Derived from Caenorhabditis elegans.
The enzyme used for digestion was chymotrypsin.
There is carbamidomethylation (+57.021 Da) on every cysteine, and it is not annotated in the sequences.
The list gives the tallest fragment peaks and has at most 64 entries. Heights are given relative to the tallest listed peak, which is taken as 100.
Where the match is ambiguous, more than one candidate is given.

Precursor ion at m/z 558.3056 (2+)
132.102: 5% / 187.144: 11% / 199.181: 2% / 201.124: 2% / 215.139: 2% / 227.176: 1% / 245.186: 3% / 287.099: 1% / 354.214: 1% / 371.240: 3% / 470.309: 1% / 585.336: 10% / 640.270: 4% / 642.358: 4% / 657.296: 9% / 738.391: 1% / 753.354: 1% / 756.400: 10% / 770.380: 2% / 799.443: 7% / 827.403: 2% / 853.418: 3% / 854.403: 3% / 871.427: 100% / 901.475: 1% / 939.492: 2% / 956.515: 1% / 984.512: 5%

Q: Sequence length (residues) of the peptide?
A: Residue count: 10.

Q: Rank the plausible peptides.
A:
#1 TIRVDGNDLL	confident, 99%

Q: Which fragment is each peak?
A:
132.10	y1
187.14	a2
215.14	b2
227.18	y2-H2O
245.19	y2
287.10	internal-DGN
354.21	b3-NH3
371.24	b3
470.31	b4
585.34	b5
642.36	b6
738.39	b7-H2O
756.40	b7
853.42	b8-H2O
854.40	b8-NH3
871.43	b8
901.48	y8
956.52	a9
984.51	b9

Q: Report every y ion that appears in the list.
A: y1, y2 and y8.

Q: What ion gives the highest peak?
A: m/z 871.427 corresponds to b8, i.e. the first 8 residues (TIRVDGND), charge 1+.

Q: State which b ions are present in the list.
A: b2, b3, b4, b5, b6, b7, b8 and b9.

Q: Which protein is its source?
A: 2-oxoisovalerate dehydrogenase subunit alpha, mitochondrial (bckd-1A, O45924), residues 279 to 288.